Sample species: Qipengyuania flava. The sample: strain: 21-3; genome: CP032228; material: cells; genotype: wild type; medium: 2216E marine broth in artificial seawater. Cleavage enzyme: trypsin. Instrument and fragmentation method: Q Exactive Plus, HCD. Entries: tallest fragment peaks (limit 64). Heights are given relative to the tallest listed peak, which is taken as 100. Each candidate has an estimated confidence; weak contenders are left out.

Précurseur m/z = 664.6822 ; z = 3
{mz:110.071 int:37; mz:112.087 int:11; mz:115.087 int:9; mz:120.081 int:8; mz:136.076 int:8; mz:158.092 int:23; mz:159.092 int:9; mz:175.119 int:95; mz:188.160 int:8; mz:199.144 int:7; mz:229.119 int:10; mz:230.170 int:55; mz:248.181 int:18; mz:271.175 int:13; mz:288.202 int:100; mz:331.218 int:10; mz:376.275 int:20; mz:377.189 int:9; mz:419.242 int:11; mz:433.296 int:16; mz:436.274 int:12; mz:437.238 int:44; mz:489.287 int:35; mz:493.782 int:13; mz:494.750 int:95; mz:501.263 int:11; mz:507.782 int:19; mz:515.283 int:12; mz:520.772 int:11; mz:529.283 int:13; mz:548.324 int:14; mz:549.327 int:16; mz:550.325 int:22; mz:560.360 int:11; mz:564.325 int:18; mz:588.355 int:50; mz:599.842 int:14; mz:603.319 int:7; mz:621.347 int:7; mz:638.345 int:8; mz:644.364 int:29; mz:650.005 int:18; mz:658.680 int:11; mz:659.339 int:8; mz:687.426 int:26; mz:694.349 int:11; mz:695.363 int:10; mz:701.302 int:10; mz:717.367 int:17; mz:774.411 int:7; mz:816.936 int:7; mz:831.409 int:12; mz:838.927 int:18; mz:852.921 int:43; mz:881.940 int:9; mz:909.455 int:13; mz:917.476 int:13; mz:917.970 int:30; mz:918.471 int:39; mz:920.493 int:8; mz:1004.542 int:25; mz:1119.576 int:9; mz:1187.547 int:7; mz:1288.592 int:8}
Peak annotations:
  175.119 y1 +R
  288.202 y2 +L
  603.319 y4 +WE
  717.367 y5 +N
  437.238 y6^2 +R
  494.750 y7^2 +D
  831.409 y14^2
  331.218 b1 +[TMT6plex]-T
  489.287 b3 +GT
  588.355 b4 +V
  687.426 b5 +V
  1004.542 b8 +TTD
  1119.576 b9 +D
  638.345 b10^2 +R
  695.363 b11^2 +N
  852.921 b13^2 +WE
  909.455 b14^2 +L
  158.092 y1-17
  271.175 y2-17
  1187.547 y9-17
  1288.592 y10-17
  560.360 a4
  658.680 precursor-18^3
  199.144 int(VV)
  112.087 Imm-R-17
  159.092 Imm-W
  230.170 intact tag
Proposed peptide: [TMT6plex]-TGTVVTTDDRNWELR 99%
Share of listed intensity explained: 58%
Bond coverage: 10 of 14
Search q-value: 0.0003
From protein: AMP nucleosidase (amn, A0A222EUD2)
Position in protein: 367-381
Order not shown by the fragments: G2-T3, T6-D8, W12-E13